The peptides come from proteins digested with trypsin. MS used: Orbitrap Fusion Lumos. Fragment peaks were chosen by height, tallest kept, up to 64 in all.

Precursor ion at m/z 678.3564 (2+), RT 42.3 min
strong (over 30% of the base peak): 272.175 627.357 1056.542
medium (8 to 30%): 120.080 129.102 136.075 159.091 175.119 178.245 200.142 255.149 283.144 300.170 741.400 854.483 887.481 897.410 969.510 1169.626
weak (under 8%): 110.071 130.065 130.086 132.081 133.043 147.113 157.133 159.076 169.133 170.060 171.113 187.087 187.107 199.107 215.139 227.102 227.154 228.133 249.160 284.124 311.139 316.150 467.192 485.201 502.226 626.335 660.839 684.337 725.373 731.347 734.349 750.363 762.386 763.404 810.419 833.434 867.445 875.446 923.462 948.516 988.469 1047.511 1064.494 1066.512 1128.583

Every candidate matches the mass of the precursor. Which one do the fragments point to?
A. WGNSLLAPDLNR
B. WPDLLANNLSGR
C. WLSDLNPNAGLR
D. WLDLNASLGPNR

Answer: C
Compare the matched b and y ions: 2 for A, 3 for B, 9 for C and 4 for D.

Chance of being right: 99%
Fragment assignments: 175.119 = y1; 627.357 = y6; 741.400 = y7; 854.483 = y8; 969.510 = y9; 1056.542 = y10; 1169.626 = y11; 300.170 = b2; 502.226 = b4; 272.175 = a2; 171.113 = internal GL; 228.133 = internal LN; 316.150 = internal LSD; 159.091 = immonium W